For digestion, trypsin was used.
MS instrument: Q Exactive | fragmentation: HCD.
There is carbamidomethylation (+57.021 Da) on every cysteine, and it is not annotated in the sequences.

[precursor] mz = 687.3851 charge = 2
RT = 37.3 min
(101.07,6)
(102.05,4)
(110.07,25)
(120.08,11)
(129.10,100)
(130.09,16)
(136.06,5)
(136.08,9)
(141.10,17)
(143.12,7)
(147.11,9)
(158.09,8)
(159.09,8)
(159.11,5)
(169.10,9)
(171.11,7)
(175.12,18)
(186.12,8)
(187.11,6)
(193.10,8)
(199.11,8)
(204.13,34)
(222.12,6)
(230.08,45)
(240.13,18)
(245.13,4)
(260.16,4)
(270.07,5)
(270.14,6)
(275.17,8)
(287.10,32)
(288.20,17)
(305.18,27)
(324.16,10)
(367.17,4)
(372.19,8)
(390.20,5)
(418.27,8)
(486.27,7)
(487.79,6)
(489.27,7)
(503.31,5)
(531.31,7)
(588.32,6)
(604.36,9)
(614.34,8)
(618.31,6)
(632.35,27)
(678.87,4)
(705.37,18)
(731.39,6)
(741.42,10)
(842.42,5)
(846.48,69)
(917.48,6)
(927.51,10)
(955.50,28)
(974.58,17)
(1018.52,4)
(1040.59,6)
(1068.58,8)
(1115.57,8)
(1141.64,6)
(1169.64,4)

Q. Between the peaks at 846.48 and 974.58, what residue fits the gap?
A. The spacing of 128.10 matches lysine (K), whose residue mass is 128.09.

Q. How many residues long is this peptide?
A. 12 residues long.

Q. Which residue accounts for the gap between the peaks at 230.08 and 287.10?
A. The residue mass of glycine (G) is 57.02, which matches the gap of 57.02.

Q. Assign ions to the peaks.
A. 175.12 y1 | 846.48 y7 | 974.58 y8 | 487.79 y8(2+) | 230.08 b2 | 287.10 b3 | 158.09 y1-NH3 | 270.07 b3-NH3 | 678.87 p-NH3(2+) | 486.27 PFIQ internal | 101.07 immonium Q | 120.08 immonium F

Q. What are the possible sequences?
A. NDGIKPFIQSVR
Conf.: very likely, 90%
Likely co-fragmented peptide: EKPTWLEVDAGK (2+, m/z 686.86): 147.11 y1 | 204.13 y2 | 275.17 y3 | 390.20 y4 | 489.27 y5 | 618.31 y6 | 731.39 y7 | 917.48 y8 | 1018.52 y9 | 1115.57 y10